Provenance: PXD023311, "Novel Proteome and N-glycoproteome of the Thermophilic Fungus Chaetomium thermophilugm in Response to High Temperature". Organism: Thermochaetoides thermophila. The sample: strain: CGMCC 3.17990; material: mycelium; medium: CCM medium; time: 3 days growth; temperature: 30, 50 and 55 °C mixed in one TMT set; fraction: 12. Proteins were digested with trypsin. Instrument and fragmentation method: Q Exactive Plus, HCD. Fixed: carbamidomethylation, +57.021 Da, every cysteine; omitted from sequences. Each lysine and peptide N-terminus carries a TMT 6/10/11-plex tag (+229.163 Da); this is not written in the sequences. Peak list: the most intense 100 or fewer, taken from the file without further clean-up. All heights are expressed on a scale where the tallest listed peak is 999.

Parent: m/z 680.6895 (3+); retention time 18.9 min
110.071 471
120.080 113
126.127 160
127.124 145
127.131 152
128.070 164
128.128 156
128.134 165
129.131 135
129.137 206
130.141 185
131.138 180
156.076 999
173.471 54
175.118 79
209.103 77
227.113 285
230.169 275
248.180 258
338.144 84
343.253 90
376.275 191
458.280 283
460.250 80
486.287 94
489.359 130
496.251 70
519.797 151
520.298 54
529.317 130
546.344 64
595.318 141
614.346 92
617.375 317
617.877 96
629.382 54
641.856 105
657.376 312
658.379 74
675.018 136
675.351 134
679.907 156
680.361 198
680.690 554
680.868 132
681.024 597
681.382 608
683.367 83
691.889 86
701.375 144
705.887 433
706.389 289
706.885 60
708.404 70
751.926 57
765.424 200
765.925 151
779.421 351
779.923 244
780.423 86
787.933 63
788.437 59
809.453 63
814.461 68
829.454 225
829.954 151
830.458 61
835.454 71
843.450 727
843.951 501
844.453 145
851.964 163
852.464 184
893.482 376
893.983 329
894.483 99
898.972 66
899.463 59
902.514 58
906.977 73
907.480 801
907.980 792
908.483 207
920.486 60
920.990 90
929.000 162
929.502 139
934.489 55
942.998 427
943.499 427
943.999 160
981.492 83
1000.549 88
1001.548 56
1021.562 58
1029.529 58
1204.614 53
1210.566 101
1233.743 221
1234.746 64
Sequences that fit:
1. LDAQPQRPFQFQQAH (0.99)
Modifications: only the fixed ones; Elemental formula: C89[13C]4H139N26[15N]O25; Calculated monoisotopic mass: 2039.0540 Da; Share of listed intensity explained: 64%; Organism: Chaetomium thermophilum; Observed mass: 2039.047 Da; Cleavage: one end was not made by the enzyme
Fragment annotation: 156.076 y1+ | 227.113 y2+ | 343.253 b1+ | 458.280 b2+ | 529.317 b3+ | 657.376 b4+ | 519.797 b7++ | 641.856 b9++ | 705.887 b10++ | 779.421 b11++ | 843.450 b12++ | 907.480 b13++ | 942.998 b14++ | 209.103 y2-H2O+ | 338.144 y3-NH3+ | 1021.562 b7-NH3+ | 898.972 b13-NH3++ | 934.489 b14-NH3++ | 629.382 a4+ | 675.018 precursor-NH3+++ | 680.690 precursor+++ | 110.071 H immonium | 120.080 F immonium | 230.169 cleaved tag | 126.127 tag reporter | 127.124 tag reporter | 127.131 tag reporter | 128.128 tag reporter | 128.134 tag reporter | 129.131 tag reporter | 129.137 tag reporter | 130.141 tag reporter | 131.138 tag reporter | 520.298 b7++ M+1 | 658.379 b4+ M+1 | 675.351 precursor-NH3+++ M+1 | 681.024 precursor+++ M+1 | 706.389 b10++ M+1 | 706.885 b10++ M+2 | 779.923 b11++ M+1 | 780.423 b11++ M+2 | 843.951 b12++ M+1 | 844.453 b12++ M+2 | 907.980 b13++ M+1 | 908.483 b13++ M+2 | 943.499 b14++ M+1 | 943.999 b14++ M+2